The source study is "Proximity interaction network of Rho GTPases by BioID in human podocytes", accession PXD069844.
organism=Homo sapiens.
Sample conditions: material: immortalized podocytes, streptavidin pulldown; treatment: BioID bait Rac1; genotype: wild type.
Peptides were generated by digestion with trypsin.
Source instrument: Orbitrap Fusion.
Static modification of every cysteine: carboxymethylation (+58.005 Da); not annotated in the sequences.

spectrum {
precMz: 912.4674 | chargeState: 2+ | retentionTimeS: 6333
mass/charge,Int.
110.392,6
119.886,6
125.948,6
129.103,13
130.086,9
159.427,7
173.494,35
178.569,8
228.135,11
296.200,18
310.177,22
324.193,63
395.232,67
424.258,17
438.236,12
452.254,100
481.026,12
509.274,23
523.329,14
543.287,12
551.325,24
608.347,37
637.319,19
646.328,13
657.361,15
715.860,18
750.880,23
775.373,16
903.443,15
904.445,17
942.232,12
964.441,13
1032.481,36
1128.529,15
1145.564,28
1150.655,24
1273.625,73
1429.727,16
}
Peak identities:
- y1-H2O, 129.103
- y1-NH3, 130.086
- internal AGV, 228.135
- a3, 296.200
- y2, 310.177
- b3, 324.193
- b4, 395.232
- a5, 424.258
- y3, 438.236
- b5, 452.254
- y4, 509.274
- a6, 523.329
- b6, 551.325
- b7, 608.347
- y11++, 637.319
- y5, 646.328
- y14++, 750.880
- y6, 775.373
- y7, 903.443
- y8, 1032.481
- y9-NH3, 1128.529
- y9, 1145.564
- y11, 1273.625
- y13, 1429.727
Top candidate: (pyro)-QVIAGVGALEQEHAQYK (0.99)
Chemical formula: C81H126N22O26
Precursor error: -0.6 ppm
Backbone bonds with an ion: 13 of 16
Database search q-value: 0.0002
From protein: Ras GTPase-activating protein 3 (RASA3, Q14644)
Position in protein: 782-798